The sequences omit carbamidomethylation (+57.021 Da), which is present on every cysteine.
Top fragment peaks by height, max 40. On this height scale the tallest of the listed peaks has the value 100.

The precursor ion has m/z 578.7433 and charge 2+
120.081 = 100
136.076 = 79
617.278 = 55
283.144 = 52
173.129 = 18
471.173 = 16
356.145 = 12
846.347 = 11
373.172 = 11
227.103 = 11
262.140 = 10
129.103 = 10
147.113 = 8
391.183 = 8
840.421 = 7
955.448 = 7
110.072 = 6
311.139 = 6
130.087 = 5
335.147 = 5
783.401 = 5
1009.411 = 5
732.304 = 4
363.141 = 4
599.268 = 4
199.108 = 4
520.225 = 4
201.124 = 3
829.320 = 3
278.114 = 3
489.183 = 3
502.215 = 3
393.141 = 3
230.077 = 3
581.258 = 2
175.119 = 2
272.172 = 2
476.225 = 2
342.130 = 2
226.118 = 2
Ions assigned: y1 +K (147.113), y2 +D (262.140), y3 +E (391.183), y4 +E (520.225), y5 +P (617.278), y6 +D (732.304), y7 +N (846.347), y8 +Y (1009.411), b2 +FY (311.139), y1-H2O (129.103), y1-NH3 (130.087), y3-H2O (373.172), y4-H2O (502.215), y5-H2O (599.268), y7-NH3 (829.320), a2 (283.144), internal-PE-CO (199.108), internal-PE (227.103), internal-ND (230.077), internal-YN (278.114), internal-DPE (342.130), internal-PEE (356.145), internal-YND (393.141), internal-DPEE (471.173), imm. F (120.081), imm. Y (136.076)
Assignment: FYNDPEEDK
Estimated probability: 0.99
Next best: none
Modified residues: none | Elemental formula: C51H69N11O20 | Calculated monoisotopic mass: 1155.4720 Da | Matched intensity: 86% | Bond coverage: 8 of 8 | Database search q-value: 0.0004 | Protein match: Calreticulin (LOC118281274, A0A2H1WNA6) | Position in protein: 56-64 | Protein's organism: Spodoptera frugiperda | Neutral mass: 1155.472 Da | Stretches of unproven order: none

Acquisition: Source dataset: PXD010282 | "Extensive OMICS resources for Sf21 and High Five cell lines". Organisms in this study: Spodoptera frugiperda and Trichoplusia ni. The sample: strain: Sf21; material: cells; extract: tryptic peptides, high pH reversed-phase prefractionated; method: MaxQuant Andromeda peak list, HCD FTMS. Digestion of the proteins employed trypsin. Charge deconvolution was applied to those fragments whose charge was readable.